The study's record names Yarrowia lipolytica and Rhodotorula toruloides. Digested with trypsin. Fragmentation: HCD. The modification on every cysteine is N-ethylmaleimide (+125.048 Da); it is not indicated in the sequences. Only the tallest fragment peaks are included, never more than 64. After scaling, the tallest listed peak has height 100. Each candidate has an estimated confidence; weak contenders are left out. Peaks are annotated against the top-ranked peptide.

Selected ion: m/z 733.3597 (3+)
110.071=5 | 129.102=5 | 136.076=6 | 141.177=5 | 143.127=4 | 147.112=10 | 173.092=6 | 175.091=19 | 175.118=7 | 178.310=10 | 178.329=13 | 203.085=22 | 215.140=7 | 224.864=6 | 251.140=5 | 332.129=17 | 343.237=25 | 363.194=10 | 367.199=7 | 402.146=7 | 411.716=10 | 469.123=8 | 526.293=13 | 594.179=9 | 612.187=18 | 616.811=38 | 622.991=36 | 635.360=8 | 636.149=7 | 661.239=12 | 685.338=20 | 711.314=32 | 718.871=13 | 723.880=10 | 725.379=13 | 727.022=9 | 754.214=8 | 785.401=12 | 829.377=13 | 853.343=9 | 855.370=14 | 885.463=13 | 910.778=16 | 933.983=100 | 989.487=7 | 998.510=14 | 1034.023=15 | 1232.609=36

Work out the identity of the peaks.
175.118 -> y1 +R, 725.379 -> y7, 363.194 -> y7 2+, 411.716 -> y8 2+ +P, 1232.609 -> y12, 616.811 -> y12 2+, 685.338 -> y13 2+ +H, 785.401 -> y15 2+ +TV, 885.463 -> y17 2+ +TV, 933.983 -> y18 2+ +P, 622.991 -> y18 3+, 998.510 -> y19 2+ +E, 1034.023 -> y20 2+ +A, 203.085 -> b2 +MA, 332.129 -> b3 +E, 989.487 -> y19-H2O 2+, 175.091 -> a2, 635.360 -> int. PTVTVH, 110.071 -> Imm-H

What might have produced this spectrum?
MAEPTVTVHPPESPPPGANNR, almost certain